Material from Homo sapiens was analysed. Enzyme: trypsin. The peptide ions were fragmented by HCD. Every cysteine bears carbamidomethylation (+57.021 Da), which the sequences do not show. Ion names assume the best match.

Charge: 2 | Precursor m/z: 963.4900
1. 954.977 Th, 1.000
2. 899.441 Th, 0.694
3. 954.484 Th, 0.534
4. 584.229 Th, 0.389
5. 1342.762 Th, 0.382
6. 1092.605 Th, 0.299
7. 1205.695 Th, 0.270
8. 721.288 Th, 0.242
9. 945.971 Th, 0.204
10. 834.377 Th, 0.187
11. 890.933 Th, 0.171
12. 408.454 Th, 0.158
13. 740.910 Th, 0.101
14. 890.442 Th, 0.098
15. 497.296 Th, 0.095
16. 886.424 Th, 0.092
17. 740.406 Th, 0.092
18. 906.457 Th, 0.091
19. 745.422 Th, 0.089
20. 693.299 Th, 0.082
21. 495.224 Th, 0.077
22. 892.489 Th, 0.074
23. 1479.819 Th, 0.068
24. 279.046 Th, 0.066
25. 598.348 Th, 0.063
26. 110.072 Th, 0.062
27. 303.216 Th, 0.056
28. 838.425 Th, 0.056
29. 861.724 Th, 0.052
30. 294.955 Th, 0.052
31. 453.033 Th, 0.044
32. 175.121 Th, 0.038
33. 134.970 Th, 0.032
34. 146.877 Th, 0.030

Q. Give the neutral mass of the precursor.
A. Taking the proton mass 1.00728 off the m/z and then multiplying by 2 gives 1924.965 Da.

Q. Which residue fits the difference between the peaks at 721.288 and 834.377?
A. It works out to 113.089, which fits leucine or isoleucine (L/I) (residue mass 113.084).

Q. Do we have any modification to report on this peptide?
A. No, nothing to report.

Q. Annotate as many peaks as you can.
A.
- 303.216: y(2) +RK
- 497.296: y(4) +GH
- 598.348: y(5) +T
- 745.422: y(6) +F
- 892.489: y(7) +F
- 1092.605: y(9) +SL
- 1205.695: y(10) +L
- 1342.762: y(11) +H
- 1479.819: y(12) +H
- 740.406: y(12)++
- 906.457: y(16)++
- 584.229: b(6)
- 721.288: b(7) +H
- 834.377: b(8) +L
- 890.442: b(16)++
- 693.299: a(7)
- 954.484: precursor-H2O++
- 954.977: precursor-NH3++
- 110.072: imm. H
- 740.910: y(12)++ isotope

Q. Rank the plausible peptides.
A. NGGSMHHLSLFFTGHRK [high, 99%]

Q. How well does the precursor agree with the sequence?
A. The theoretical value, m/z 963.4812, yields a relative error of +9.1 ppm.

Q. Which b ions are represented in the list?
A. b6, b7, b8 and b16.

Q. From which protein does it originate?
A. Regulator of G-protein signaling 3 (RGS3, P49796), residues 989 to 1005.